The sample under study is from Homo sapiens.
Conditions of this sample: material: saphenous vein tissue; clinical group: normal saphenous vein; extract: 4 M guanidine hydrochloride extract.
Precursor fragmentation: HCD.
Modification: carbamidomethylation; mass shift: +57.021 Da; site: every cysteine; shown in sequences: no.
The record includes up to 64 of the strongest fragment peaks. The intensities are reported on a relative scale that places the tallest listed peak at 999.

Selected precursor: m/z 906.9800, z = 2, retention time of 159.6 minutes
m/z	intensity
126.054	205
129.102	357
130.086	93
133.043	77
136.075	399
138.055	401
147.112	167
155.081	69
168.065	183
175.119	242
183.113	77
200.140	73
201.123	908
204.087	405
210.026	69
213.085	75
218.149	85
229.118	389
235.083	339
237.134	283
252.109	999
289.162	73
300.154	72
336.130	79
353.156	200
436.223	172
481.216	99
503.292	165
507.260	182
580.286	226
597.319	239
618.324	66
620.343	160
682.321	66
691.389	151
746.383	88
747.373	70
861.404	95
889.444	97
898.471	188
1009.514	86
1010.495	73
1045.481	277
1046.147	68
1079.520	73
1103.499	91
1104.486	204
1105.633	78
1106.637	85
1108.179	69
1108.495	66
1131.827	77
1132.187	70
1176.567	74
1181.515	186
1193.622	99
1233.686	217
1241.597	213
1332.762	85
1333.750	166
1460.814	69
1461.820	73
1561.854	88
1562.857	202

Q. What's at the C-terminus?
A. K (lysine).

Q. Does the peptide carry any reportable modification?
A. No.

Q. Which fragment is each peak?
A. 129.102 is y_1-H2O; 130.086 is y_1-NH3; 147.112 is y_1; 200.140 is y_2-H2O; 201.123 is y_2-NH3; 218.149 is y_2; 235.083 is b_2-NH3; 252.109 is b_2; 336.130 is b_3-NH3; 353.156 is b_3; 436.223 is y_4; 481.216 is b_4; 507.260 is y_5; 580.286 is b_5; 597.319 is b_11++; 620.343 is y_6; 691.389 is y_7; 898.471 is precursor-NH3++; 1009.514 is b_9; 1105.633 is y_11; 1106.637 is y_11 13C; 1193.622 is b_11; 1233.686 is y_12; 1332.762 is y_13; 1460.814 is y_14; 1461.820 is y_14 13C; 1561.854 is y_15

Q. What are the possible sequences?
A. {"NHTQVQSTLLALASMAK": "90%"}

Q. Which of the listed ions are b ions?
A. b2, b3, b4, b5, b9 and b11.

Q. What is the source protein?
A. Calponin-1 (CNN1, P51911), residues 116 to 132.